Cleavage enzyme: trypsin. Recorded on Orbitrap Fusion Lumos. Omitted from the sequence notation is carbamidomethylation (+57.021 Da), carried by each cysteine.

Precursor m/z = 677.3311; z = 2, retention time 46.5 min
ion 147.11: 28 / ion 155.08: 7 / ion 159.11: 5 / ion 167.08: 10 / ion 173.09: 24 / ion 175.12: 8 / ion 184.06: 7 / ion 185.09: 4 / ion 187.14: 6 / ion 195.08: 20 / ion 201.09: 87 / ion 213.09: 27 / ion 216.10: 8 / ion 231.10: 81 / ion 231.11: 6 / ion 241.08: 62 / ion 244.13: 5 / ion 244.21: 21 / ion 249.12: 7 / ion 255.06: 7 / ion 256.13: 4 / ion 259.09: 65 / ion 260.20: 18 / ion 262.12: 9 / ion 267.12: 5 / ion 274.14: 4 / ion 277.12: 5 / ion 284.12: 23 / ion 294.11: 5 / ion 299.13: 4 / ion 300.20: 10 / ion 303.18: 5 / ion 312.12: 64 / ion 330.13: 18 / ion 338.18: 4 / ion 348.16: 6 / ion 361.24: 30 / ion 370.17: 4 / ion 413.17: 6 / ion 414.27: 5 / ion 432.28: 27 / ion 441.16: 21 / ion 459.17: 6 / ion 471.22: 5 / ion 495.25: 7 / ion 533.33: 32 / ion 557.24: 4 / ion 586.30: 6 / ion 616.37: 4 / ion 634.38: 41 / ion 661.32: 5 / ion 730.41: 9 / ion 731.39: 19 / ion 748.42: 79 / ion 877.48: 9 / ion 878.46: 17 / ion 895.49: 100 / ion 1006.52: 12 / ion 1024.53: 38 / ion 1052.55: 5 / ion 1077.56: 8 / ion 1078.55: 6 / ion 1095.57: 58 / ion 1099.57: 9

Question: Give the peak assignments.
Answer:
mz,ion
147.11,y1 +K
260.20,y2 +L
361.24,y3 +T
432.28,y4 +A
533.33,y5 +T
634.38,y6 +T
748.42,y7 +N
895.49,y8 +F
1024.53,y9 +E
1095.57,y10 +A
259.09,b2 +EE
330.13,b3 +A
459.17,b4 +E
414.27,y4-H2O
616.37,y6-H2O
730.41,y7-H2O
731.39,y7-NH3
877.48,y8-H2O
878.46,y8-NH3
1006.52,y9-H2O
1077.56,y10-H2O
1078.55,y10-NH3
241.08,b2-H2O
312.12,b3-H2O
441.16,b4-H2O
231.10,a2
155.08,int(TA-H2O)
173.09,int(TA)
201.09,int(EA)
216.10,int(NT)
249.12,int(EF-CO)
256.13,int(TTA-H2O)
262.12,int(FN)
274.14,int(TTA)
277.12,int(EF)
348.16,int(AEF)

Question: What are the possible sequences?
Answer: EEAEFNTTATLK (very high)

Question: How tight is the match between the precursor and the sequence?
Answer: With a calculated m/z of 677.3303, the error comes to +1.2 ppm.

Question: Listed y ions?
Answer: y1, y2, y3, y4, y5, y6, y7, y8, y9 and y10.

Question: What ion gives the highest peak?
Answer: At m/z 895.49: y8, corresponding to the last 8 residues (FNTTATLK), charge 1+.